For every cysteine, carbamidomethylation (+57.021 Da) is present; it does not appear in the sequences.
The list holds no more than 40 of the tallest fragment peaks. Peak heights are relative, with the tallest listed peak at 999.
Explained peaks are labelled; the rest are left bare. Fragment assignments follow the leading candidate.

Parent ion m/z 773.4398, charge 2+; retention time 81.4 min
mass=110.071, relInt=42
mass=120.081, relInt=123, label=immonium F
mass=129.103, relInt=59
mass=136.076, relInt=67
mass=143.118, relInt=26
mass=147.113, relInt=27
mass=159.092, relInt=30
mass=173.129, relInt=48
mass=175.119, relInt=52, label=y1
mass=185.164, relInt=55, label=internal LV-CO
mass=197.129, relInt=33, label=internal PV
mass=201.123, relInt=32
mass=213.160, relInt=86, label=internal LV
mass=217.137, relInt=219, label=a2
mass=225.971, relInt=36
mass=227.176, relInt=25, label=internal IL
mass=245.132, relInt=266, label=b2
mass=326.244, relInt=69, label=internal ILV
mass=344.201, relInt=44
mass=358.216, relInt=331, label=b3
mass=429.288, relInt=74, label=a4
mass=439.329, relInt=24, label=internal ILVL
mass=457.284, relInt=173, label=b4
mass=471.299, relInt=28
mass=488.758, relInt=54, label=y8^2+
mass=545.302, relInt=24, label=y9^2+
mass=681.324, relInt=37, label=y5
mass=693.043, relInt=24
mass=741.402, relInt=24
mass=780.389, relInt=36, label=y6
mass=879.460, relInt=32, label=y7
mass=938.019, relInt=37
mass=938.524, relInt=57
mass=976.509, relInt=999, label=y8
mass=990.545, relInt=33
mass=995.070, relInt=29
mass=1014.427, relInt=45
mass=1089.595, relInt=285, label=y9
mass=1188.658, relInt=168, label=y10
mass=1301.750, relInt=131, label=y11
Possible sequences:
- MILVLPVVFETER (firm, 99%)
Monoisotopic mass: 1544.8636 Da | Share of listed intensity explained: 83% | Cleavages seen: 8 of 12 | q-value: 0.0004 | Measured neutral mass: 1544.865 Da | Peptide ends: one end was not made by the enzyme | Stretches of unproven order: M1-I2, F9-E12

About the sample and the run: The analysed material came from Scophthalmus maximus. Experimental condition: material: liver lipid droplets; time: 48 hours post-injection; treatment: PBS injection (control). Digestion of the proteins employed trypsin. Instrument: Q Exactive HF (fragmentation by HCD).